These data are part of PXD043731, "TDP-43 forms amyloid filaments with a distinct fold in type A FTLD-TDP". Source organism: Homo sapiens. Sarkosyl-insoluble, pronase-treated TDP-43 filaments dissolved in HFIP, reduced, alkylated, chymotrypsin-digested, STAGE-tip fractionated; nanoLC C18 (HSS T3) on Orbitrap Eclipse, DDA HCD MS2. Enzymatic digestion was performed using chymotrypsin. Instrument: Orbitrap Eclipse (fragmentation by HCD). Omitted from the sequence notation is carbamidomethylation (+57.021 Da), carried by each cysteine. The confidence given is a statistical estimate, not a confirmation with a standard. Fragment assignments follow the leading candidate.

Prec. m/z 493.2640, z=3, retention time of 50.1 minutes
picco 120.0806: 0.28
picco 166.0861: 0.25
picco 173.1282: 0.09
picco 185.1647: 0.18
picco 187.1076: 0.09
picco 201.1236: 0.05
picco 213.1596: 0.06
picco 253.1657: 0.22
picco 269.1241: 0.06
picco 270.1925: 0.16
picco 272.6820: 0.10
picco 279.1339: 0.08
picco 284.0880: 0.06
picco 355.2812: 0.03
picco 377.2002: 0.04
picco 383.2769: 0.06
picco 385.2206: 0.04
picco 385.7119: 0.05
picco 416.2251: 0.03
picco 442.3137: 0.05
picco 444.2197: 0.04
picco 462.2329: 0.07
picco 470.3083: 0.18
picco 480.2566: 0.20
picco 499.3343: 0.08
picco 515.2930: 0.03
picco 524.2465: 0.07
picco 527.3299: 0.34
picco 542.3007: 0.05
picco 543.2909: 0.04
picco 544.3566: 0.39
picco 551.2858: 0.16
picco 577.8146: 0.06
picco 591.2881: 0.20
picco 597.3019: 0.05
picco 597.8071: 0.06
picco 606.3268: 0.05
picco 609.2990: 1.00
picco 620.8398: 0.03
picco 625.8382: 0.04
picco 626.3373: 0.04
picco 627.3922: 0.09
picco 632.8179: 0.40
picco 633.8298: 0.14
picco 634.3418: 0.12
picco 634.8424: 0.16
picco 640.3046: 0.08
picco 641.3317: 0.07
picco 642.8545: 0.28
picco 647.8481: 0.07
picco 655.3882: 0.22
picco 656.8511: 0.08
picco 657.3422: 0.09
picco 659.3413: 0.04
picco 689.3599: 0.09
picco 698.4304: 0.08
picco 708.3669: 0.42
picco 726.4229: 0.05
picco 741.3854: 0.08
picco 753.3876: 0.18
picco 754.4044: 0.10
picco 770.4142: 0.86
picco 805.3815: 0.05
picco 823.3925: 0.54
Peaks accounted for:
* 166.0861 = y1 +F
* 480.2566 = y4 +RGT
* 609.2990 = y5 +E
* 708.3669 = y6 +V
* 823.3925 = y7 +D
* 270.1925 = b2 +IR
* 383.2769 = b3 +L
* 470.3083 = b4 +S
* 527.3299 = b5 +G
* 655.3882 = b6 +Q
* 770.4142 = b7 +D
* 385.7119 = b7++
* 577.8146 = b10++ +VER
* 606.3268 = b11++ +G
* 656.8511 = b12++ +T
* 591.2881 = y5-H2O
* 805.3815 = y7-H2O
* 253.1657 = b2-NH3
* 753.3876 = b7-NH3
* 377.2002 = b7-NH3++
* 647.8481 = b12-H2O++
* 355.2812 = a3
* 442.3137 = a4
* 499.3343 = a5
* 627.3922 = a6
* 173.1282 = int. LS-CO
* 201.1236 = int. LS
* 385.2206 = int. VER
* 444.2197 = int. ERGT
* 120.0806 = F immonium
Peptide call: IRLSGQDVERGTF 0.99
PTMs: none | Precursor error: +1.1 ppm | Explained intensity: 63% | Backbone bonds with an ion: 11 of 12 | Peptide ends: one end was not made by the enzyme